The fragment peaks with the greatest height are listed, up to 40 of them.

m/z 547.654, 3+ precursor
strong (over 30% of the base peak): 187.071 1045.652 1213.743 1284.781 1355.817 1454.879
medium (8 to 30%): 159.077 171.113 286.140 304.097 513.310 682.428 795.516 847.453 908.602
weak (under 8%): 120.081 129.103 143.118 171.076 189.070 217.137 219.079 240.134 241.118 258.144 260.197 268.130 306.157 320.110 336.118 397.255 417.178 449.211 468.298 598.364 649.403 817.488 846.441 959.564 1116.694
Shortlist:
* DAVAAPAHLLTLAHLK (0.99)
PTMs: none | Chemical formula: C75H125N21O20 | Monoisotopic mass: 1639.9410 Da | Share of listed intensity explained: 85% | Bond coverage: 12 of 15 | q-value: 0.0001 | Stretches of unproven order: D1-A2, T11-L12, L15-K16
Fragment matches: {"260.197": "y2", "397.255": "y3", "468.298": "y4", "682.428": "y6", "795.516": "y7", "908.602": "y8", "1045.652": "y9", "1116.694": "y10", "1213.743": "y11", "1284.781": "y12", "1355.817": "y13", "1454.879": "y14", "187.071": "b2", "286.140": "b3", "846.441": "b9", "129.103": "y1-18", "598.364": "y11-18^2", "268.130": "b3-18", "159.077": "a2", "258.144": "a3", "143.118": "AV-28 internal", "171.113": "AV internal", "240.134": "AAP internal", "306.157": "PAH internal"}

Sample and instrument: The study's record names Spodoptera frugiperda and Trichoplusia ni. Cell pellets lysed by sonication in RapiGest, reduced/alkylated, TCA precipitated, LysC/trypsin digested, HLB desalted, offline high-pH RP fractionation into 10 pooled fractions; nanoLC-MS/MS DDA HCD on Orbitrap Fusion Lumos. Sample conditions: strain: High Five; material: cells; extract: tryptic peptides, high pH reversed-phase prefractionated; method: MaxQuant Andromeda peak list, HCD FTMS. Proteins were proteolysed with trypsin. These are deconvoluted peaks, so an ion of higher charge, the precursor included, can appear at its 1+ m/z.